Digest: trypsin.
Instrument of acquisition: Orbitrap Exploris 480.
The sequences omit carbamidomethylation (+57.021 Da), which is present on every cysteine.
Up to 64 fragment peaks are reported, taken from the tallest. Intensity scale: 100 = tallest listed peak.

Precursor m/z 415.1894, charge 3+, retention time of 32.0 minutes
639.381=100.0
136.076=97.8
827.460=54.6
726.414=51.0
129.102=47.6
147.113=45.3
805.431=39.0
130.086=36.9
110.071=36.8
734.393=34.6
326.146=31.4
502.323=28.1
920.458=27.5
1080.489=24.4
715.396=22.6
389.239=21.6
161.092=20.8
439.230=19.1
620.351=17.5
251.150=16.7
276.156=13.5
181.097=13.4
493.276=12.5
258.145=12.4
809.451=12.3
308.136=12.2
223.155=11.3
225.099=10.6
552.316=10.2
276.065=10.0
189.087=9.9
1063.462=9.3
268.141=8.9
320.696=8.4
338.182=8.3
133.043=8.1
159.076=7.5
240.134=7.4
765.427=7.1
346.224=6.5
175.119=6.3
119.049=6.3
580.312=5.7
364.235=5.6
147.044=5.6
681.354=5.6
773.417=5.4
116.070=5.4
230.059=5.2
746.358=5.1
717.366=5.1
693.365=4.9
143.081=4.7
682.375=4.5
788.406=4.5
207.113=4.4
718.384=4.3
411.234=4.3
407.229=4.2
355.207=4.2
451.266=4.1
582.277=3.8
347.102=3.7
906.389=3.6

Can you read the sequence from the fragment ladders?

Neutral precursor mass: 1242.546 Da, from m/z 415.1894 at charge 3+.

y ladder from the C-terminus, baseline water + proton = 19.018:
y1 147.113: +128.095 = K
y3 407.229: +260.116 = a gap that fits L/I + M(+15.99), or P + Y (order open)
y5 620.351: +213.122 = a gap that fits G + R, or N + V (order open)
y6 734.393: +114.042 = N
y7 805.431: +71.038 = A
y8 920.458: +115.027 = D
y9 1080.489: +160.031 = C(+57.02)
What is left from the last y ion to MH+: 163.06 = Y

From these steps alone: YCDAN{213.122}{260.116}K.

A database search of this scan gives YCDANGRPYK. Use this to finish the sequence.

- GR: calculated 213.123, observed 213.122
- PY: calculated 260.116, observed 260.116
Total: 1242.545 Da calculated, 1242.546 Da from the precursor.

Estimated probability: 99%
Annotation:
147.113 → y1
407.229 → y3
620.351 → y5
734.393 → y6
805.431 → y7
920.458 → y8
1080.489 → y9
129.102 → y1-H2O
130.086 → y1-NH3
717.366 → y6-NH3
788.406 → y7-NH3
1063.462 → y9-NH3
347.102 → int CDA
133.043 → immonium C(cam)
136.076 → immonium Y